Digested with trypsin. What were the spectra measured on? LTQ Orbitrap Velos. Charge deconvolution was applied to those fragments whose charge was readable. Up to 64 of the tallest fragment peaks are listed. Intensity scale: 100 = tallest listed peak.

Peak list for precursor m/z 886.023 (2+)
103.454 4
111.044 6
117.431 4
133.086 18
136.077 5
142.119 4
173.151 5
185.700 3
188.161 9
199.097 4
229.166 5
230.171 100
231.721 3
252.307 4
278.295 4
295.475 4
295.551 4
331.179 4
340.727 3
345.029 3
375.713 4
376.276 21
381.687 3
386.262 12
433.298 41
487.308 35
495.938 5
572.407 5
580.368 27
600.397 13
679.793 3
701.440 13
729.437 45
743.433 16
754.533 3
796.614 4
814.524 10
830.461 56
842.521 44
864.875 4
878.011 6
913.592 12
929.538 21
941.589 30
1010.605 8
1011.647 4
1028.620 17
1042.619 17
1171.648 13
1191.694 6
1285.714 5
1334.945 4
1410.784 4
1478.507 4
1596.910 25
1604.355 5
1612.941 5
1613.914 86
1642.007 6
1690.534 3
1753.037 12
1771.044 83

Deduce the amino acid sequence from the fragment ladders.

Precursor at m/z 886.023 and 2+, hence neutral mass 1770.031 Da.

y series from the C-terminal end, starting value H2O + H+ (19.018):
y1 376.276: +357.258 = K(+229.16)
y2 433.298: +57.022 = G
y3 580.368: +147.070 = F
y4 743.433: +163.065 = Y
y5 830.461: +87.028 = S
y6 929.538: +99.077 = V
y7 1042.619: +113.081 = L/I
y8 1171.648: +129.029 = E
y10 1642.007: +470.359 = a gap that fits K(+229.16) + L/I (order open)
From the end of the y ladder to the whole peptide (MH+): 129.03 = E

Here is the b series, read from the N-terminus and starting from a proton (1.007):
b2 487.308: +486.301 = a gap that fits E + K(+229.16) (order open)
b3 600.397: +113.089 = L/I
b4 729.437: +129.040 = E
b5 842.521: +113.084 = L/I
b6 941.589: +99.068 = V
b7 1028.620: +87.031 = S
b8 1191.694: +163.074 = Y
Subtract the last b ion from the whole peptide (MH+, less water): 561.33 = an open gap

Given the precursor mass, the b ion at 487.308 and the y ion at 1642.007 break bonds that are 357.27 apart: K(+229.16)

The peptide comes out as EK[TMT6plex]LELVSYFGK[TMT6plex], calculated mass 1770.033 Da. Note that the steps do not separate L from I.

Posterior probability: 99%
Fragment matches: [(136.077, "Imm-Y"), (230.171, "tag ion"), (376.276, "y1"), (433.298, "y2"), (487.308, "b2"), (572.407, "a3"), (580.368, "y3"), (600.397, "b3"), (701.440, "a4"), (729.437, "b4"), (743.433, "y4"), (814.524, "a5"), (830.461, "y5"), (842.521, "b5"), (913.592, "a6"), (929.538, "y6"), (941.589, "b6"), (1010.605, "b7-H2O"), (1028.620, "b7"), (1042.619, "y7"), (1171.648, "y8"), (1191.694, "b8"), (1642.007, "y10"), (1771.044, "precursor")]